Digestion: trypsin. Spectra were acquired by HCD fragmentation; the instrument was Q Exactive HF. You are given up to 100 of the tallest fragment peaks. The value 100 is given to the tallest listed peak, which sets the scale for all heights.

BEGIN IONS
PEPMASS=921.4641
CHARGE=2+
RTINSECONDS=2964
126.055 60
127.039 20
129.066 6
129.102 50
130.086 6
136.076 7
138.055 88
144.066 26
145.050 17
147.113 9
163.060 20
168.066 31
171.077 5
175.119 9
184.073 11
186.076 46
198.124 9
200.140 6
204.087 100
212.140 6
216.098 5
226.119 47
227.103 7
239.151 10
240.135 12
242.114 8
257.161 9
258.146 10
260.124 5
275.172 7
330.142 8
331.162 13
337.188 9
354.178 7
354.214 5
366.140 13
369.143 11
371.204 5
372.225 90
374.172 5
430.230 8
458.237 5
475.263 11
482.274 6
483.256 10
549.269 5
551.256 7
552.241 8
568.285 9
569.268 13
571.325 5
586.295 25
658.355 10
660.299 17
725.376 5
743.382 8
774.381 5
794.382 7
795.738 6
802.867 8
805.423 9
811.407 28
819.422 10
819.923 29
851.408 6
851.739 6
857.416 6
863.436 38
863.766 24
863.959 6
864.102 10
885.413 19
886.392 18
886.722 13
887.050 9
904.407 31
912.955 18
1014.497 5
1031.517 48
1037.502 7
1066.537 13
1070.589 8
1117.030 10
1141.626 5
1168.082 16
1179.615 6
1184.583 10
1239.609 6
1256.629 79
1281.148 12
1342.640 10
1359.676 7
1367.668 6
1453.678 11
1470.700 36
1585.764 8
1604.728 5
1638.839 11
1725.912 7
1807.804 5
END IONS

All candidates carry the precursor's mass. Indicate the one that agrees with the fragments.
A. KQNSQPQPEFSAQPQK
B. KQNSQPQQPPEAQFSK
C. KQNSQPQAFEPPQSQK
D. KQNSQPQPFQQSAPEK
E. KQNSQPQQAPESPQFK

(A)

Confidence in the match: near certain
Marked peaks: 129.102 -> y1-H2O, 130.086 -> y1-NH3, 147.113 -> y1, 239.151 -> b2-H2O, 240.135 -> b2-NH3, 257.161 -> b2, 258.146 -> y2-NH3, 275.172 -> y2, 330.142 -> QNS internal, 354.178 -> b3-NH3, 354.214 -> y3-H2O, 371.204 -> b3, 372.225 -> y3, 374.172 -> PEF internal, 458.237 -> b4, 482.274 -> y4-H2O, 483.256 -> y4-NH3, 568.285 -> b5-H2O, 569.268 -> b5-NH3, 571.325 -> y5, 586.295 -> b5, 658.355 -> y6, 660.299 -> PEFSAQ internal, 794.382 -> b7-NH3, 805.423 -> y7, 811.407 -> b7, 857.416 -> y15²⁺, 912.955 -> prec-NH3²⁺, 1014.497 -> y9-NH3, 1031.517 -> y9, 1037.502 -> b9, 1239.609 -> y11-NH3, 1256.629 -> y11, 1342.640 -> b12, 1367.668 -> y12-NH3, 1453.678 -> b13-NH3, 1470.700 -> b13, 1585.764 -> y14